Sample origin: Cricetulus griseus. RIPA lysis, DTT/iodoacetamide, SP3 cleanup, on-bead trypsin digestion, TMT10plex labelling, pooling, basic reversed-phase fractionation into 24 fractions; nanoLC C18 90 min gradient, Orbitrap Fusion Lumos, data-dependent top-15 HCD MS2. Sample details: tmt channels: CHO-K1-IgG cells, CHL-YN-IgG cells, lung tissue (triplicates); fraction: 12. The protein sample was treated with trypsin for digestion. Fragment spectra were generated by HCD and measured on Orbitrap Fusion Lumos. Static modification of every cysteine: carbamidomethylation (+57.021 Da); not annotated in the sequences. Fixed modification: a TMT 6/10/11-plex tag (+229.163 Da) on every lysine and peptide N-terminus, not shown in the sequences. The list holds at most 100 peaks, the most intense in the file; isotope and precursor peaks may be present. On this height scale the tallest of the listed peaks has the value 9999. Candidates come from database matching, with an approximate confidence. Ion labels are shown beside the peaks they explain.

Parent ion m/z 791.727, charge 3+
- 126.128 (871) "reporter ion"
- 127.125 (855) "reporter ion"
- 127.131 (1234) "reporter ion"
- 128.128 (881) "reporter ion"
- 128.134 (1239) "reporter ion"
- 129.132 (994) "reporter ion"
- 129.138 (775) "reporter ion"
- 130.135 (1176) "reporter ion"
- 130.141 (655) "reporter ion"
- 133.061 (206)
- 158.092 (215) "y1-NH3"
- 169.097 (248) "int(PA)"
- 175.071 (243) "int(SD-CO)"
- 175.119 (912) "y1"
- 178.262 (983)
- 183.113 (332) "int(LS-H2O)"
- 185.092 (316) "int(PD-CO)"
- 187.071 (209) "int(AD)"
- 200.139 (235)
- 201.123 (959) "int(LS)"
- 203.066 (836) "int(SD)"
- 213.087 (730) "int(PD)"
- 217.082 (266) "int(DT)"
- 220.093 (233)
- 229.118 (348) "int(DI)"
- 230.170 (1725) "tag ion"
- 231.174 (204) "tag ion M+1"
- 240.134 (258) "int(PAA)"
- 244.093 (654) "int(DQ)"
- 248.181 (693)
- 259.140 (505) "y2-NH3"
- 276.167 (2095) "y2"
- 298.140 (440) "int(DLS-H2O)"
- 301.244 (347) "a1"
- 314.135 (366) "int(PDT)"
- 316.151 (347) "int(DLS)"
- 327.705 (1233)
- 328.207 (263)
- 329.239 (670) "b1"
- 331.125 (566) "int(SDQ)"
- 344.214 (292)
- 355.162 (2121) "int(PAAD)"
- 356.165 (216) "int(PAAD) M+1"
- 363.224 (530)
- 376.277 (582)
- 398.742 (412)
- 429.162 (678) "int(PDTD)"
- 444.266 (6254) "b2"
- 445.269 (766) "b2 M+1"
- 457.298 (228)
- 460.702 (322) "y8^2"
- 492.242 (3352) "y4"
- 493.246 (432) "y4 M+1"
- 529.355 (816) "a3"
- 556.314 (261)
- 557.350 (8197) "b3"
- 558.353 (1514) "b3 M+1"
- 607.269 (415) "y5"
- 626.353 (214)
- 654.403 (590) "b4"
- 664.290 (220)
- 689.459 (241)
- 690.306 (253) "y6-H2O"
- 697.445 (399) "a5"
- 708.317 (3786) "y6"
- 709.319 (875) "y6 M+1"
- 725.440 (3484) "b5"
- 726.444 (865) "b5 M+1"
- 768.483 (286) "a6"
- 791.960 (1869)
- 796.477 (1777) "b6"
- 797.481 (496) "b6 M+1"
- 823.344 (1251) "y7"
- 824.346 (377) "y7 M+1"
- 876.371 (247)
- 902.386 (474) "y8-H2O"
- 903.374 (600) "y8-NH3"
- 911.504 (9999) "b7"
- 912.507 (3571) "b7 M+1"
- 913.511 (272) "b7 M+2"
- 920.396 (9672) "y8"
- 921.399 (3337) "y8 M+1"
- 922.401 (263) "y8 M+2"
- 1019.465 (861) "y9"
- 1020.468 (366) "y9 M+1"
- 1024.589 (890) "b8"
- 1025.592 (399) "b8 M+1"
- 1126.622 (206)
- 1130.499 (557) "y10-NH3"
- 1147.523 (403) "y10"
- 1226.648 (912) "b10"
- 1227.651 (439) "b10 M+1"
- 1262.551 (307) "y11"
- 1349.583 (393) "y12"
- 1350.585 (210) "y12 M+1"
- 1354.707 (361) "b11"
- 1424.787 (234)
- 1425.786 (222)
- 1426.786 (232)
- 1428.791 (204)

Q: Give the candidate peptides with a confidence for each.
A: VDIPAADLSDQVPDTDSETR, probability 99%